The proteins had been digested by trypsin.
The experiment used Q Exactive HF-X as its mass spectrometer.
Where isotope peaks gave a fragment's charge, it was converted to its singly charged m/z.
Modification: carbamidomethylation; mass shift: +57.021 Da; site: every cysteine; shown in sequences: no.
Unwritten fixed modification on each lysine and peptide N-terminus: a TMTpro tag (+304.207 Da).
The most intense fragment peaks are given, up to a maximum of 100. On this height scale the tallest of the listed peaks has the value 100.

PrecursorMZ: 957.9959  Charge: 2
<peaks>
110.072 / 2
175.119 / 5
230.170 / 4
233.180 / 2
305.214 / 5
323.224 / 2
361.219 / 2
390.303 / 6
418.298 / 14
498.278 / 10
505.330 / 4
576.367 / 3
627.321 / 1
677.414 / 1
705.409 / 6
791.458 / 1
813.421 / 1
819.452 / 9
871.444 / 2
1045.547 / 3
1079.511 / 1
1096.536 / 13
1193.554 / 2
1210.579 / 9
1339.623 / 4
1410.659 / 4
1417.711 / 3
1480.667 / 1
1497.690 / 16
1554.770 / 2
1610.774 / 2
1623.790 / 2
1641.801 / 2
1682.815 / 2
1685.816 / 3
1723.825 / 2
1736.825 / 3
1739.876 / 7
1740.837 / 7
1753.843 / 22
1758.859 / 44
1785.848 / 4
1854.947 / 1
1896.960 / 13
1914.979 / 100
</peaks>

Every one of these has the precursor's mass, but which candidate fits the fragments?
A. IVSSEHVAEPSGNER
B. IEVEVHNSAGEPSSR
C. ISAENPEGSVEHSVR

Option C, ISAENPEGSVEHSVR. The counts of b and y ions that match are 3 for A, 3 for B and 19 for C.

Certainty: near certain, 99%
Ions assigned:
- Imm-H, 110.07
- y1, 175.12
- tag ion, 305.21
- y3, 361.22
- a1, 390.30
- b1, 418.30
- y4, 498.28
- b2, 505.33
- b3, 576.37
- y5, 627.32
- a4, 677.41
- b4, 705.41
- a5, 791.46
- y7, 813.42
- b5, 819.45
- b7, 1045.55
- y10-17, 1079.51
- y10, 1096.54
- y11-17, 1193.55
- y11, 1210.58
- y12, 1339.62
- y13, 1410.66
- b11, 1417.71
- y14-17, 1480.67
- y14, 1497.69
- b12, 1554.77
- b13-18, 1623.79
- b13, 1641.80
- prec, 1914.98